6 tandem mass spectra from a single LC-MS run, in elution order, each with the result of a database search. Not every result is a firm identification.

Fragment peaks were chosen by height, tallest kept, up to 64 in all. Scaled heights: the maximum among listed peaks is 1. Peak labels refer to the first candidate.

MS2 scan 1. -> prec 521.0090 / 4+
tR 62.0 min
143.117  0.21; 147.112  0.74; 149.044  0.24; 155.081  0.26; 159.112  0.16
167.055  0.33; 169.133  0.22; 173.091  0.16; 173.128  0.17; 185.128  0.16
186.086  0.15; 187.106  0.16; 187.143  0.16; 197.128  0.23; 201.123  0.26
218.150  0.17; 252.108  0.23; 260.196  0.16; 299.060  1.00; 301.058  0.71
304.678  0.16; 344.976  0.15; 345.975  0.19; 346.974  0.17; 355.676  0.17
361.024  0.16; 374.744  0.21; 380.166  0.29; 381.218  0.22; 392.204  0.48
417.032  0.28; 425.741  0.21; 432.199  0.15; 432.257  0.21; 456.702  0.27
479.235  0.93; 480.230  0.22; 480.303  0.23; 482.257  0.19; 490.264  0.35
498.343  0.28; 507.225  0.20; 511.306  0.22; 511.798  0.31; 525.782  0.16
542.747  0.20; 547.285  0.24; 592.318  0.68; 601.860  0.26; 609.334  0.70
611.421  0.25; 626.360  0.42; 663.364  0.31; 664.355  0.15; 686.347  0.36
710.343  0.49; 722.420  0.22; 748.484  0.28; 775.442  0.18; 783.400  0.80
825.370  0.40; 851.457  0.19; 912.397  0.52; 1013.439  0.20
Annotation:
- y1, 147.112
- y3, 432.257
- y4, 547.285
- y5, 710.343
- y5^2, 355.676
- y6, 825.370
- y7, 912.397
- y7^2, 456.702
- y8, 1013.439
- y8^2, 507.225
- y9^2, 542.747
- b5, 626.360
- b12^2, 686.347
- b3-NH3, 381.218
- b5-NH3, 609.334
- b5-H2O^2, 304.678
- b6-NH3, 722.420
- b7-NH3, 851.457
- b7-H2O^2, 425.741
- b8-H2O^2, 490.264
- b9-H2O^2, 525.782
Ranked matches: {"QIRVQ[Deamidated]IEEATSDYDREK": 0.85, "Q[Deamidated]IRVQIEEATSDYDREK": 0.05}

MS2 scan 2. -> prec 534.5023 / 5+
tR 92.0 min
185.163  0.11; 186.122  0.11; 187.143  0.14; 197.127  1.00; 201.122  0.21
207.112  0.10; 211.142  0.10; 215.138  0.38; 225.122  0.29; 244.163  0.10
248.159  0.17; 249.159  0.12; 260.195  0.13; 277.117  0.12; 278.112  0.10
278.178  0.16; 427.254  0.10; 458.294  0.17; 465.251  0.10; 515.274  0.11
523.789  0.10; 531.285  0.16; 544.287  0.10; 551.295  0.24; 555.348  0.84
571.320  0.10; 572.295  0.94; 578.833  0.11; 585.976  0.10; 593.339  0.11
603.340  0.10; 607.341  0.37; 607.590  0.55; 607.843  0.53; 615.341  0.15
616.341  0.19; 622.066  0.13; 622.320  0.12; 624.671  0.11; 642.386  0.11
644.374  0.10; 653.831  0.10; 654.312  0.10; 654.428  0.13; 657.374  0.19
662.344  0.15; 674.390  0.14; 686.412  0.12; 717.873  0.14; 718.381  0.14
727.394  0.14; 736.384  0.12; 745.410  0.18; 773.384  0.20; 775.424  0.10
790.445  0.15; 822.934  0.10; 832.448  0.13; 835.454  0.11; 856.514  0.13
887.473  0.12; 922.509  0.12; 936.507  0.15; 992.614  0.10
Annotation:
- y2, 248.159
- y4, 458.294
- y5, 555.348
- y5^2, 278.178
- y9, 992.614
- y11^2, 642.386
- y20^3, 790.445
- b15^2, 887.473
- b2-H2O, 225.122
- a2, 215.138
- GGY internal, 278.112
Ranked matches: {"ELGGYLPERRVN[Deamidated]YKPLQVPPLTK": 0.35}

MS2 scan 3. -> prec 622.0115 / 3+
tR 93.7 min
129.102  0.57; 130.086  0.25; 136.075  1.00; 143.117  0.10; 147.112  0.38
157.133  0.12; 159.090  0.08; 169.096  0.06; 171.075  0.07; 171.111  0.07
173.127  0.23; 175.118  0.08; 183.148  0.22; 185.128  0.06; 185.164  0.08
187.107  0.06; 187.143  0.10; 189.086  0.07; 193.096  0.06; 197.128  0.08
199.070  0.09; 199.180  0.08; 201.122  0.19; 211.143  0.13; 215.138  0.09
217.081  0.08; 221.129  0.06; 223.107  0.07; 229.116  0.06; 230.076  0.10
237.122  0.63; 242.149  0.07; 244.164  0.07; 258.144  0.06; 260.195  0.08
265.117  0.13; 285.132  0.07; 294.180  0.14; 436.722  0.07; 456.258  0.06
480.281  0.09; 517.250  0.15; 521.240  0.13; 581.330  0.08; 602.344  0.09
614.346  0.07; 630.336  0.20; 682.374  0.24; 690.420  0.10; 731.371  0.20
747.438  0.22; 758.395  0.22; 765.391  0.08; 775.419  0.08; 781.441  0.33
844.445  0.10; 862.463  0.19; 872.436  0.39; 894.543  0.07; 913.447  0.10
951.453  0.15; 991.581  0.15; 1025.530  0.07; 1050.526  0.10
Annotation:
- y1, 147.112
- y2, 260.195
- y5, 581.330
- y6, 682.374
- y7, 781.441
- y9, 991.581
- b4, 517.250
- b5, 630.336
- b6, 758.395
- b7, 872.436
- b7^2, 436.722
- y1-H2O, 129.102
- y1-NH3, 130.086
- y4-NH3^2, 201.122
- a5, 602.344
- a7, 844.445
- immonium Y, 136.075
Ranked matches: {"TRQMLQNPLVTYASIK as its M+1 isotope": 0.99}

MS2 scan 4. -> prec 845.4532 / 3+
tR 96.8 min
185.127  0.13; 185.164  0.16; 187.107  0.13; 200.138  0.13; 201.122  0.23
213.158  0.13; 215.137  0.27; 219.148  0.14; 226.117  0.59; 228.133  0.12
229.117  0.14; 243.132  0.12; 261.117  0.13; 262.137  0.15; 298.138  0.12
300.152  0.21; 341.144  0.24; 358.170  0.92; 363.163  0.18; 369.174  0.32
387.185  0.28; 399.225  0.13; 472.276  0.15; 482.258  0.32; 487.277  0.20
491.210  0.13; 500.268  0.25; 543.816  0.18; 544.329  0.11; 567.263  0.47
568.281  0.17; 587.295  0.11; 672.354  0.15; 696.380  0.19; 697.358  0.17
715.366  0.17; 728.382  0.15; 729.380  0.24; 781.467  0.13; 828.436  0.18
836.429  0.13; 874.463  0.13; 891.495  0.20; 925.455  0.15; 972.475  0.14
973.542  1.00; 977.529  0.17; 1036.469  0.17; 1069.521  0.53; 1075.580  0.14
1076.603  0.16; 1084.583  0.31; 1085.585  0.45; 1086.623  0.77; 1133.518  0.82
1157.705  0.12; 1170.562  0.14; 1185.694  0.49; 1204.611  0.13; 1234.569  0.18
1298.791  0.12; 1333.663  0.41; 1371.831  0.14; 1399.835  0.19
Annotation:
- y2, 262.137
- y11, 1036.469
- y12, 1133.518
- y12^2, 567.263
- y13, 1234.569
- b2, 213.158
- b9, 973.542
- b9^2, 487.277
- b10, 1086.623
- b10^2, 543.816
- b11, 1185.694
- b12, 1298.791
- b13, 1399.835
- y11-CH4SO, 972.475
- y12-CH4SO, 1069.521
- y13-CH4SO, 1170.562
- a2, 185.164
- a11, 1157.705
- a13, 1371.831
- GAV internal, 228.133
- AYGA internal, 363.163
Ranked matches: {"VLLRAYGAEIVLTPGSAGM[Oxidation]QGAVDK as its M+2 isotope": 0.90}

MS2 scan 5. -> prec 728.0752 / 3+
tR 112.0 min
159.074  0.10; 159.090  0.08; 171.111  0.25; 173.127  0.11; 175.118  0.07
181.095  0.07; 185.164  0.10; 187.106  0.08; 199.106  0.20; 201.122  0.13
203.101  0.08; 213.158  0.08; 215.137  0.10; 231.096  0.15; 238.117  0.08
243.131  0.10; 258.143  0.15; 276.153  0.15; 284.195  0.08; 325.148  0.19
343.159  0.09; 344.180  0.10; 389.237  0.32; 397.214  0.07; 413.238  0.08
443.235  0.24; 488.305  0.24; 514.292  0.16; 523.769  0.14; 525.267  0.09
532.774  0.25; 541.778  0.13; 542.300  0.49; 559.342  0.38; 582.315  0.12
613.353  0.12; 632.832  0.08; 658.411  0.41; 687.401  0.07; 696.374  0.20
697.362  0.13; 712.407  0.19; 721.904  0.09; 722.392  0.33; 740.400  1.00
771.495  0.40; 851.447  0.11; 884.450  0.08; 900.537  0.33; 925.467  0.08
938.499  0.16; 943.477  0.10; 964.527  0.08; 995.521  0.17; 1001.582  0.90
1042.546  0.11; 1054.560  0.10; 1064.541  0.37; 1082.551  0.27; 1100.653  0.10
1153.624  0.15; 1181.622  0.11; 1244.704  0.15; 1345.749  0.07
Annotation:
- y2, 276.153
- y3, 389.237
- y4, 488.305
- y5, 559.342
- y6, 658.411
- y7, 771.495
- y8, 900.537
- y9, 1001.582
- y10, 1100.653
- y12, 1244.704
- y13, 1345.749
- y14^2, 721.904
- b2, 159.074
- b4, 443.235
- b5, 542.300
- b7, 740.400
- b9, 938.499
- b10, 995.521
- b11, 1082.551
- b11^2, 541.778
- b12, 1181.622
- y2-H2O, 258.143
- b11-H2O, 1064.541
- b11-H2O^2, 532.774
- b13-H2O^2, 632.832
- a7, 712.407
- a11, 1054.560
- a12, 1153.624
- prec-NH3^3, 722.392
- VA internal, 171.111
- VT-CO internal, 173.127
- PT-H2O internal, 181.095
- LV-CO internal, 185.164
- SV internal, 187.106
- PT internal, 199.106
- VT internal, 201.122
- TE-CO internal, 203.101
- LV internal, 213.158
- EL-CO internal, 215.137
- TE internal, 231.096
- EL internal, 243.131
- LVA internal, 284.195
- PTGS internal, 343.159
- TEL internal, 344.180
- ELVA internal, 413.238
Ranked matches: {"SAQRVPTPTGSVTELVAVLEK": 0.99}

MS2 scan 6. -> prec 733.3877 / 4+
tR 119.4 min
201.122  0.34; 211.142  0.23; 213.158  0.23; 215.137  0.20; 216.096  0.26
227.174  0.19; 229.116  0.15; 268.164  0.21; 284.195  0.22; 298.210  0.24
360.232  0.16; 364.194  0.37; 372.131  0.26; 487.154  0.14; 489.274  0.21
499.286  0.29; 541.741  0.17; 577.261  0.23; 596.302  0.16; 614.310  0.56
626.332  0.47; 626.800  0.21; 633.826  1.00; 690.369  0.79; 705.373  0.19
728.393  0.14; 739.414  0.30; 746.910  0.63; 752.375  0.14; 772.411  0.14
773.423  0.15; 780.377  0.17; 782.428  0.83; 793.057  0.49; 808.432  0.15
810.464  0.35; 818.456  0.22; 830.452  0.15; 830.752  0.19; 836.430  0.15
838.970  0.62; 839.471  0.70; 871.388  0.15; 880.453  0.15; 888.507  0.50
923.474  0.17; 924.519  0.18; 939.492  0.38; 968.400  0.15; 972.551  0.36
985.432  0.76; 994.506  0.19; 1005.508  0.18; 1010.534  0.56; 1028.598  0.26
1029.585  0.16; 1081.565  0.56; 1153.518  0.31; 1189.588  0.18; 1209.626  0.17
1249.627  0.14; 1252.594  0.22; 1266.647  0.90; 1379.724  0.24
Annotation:
- y3, 360.232
- y4, 489.274
- y5, 626.332
- y6, 739.414
- y7, 810.464
- y8, 939.492
- y9, 1010.534
- y10, 1081.565
- y11, 1209.626
- y12, 1266.647
- y12^2, 633.826
- y13, 1379.724
- y13^2, 690.369
- y14^2, 746.910
- y15^2, 782.428
- y16^2, 838.970
- y17^2, 888.507
- y19^2, 972.551
- y20^2, 1029.585
- y22^3, 772.411
- b5, 499.286
- b6, 614.310
- b8, 871.388
- b9, 985.432
- b11, 1153.518
- b12, 1252.594
- y12-NH3, 1249.627
- y15-H2O^2, 773.423
- y16-NH3^2, 830.452
- b6-H2O, 596.302
- b9-NH3, 968.400
- prec-H2O^4, 728.393
- VL internal, 213.158
- SQ internal, 216.096
- LI internal, 227.174
- PAV internal, 268.164
- AVL internal, 284.195
- LAL internal, 298.210
- PC[Carbamidomethyl]N internal, 372.131
- DPC[Carbamidomethyl]N internal, 487.154
- y16^2+i, 839.471
Ranked matches: {"LASQVDPC[Carbamidomethyl]NPAVLALIGQAAEALHERGK as its M+2 isotope": 0.99}

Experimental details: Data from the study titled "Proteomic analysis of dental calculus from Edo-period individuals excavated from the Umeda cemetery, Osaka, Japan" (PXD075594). Calculus (<10 mg) decalcified with EDTA (Tryps-IN protocol); EDTA supernatant and washed pellet fractions digested with trypsin and Lys-C, C18 StageTip cleanup; LC-MS/MS on Orbitrap Q Exactive Plus. Conditions of this sample: organism: Homo sapiens; material: dental calculus (archaeological). Proteins were proteolysed with trypsin. Mass spectrometer Q Exactive Plus, fragmentation HCD.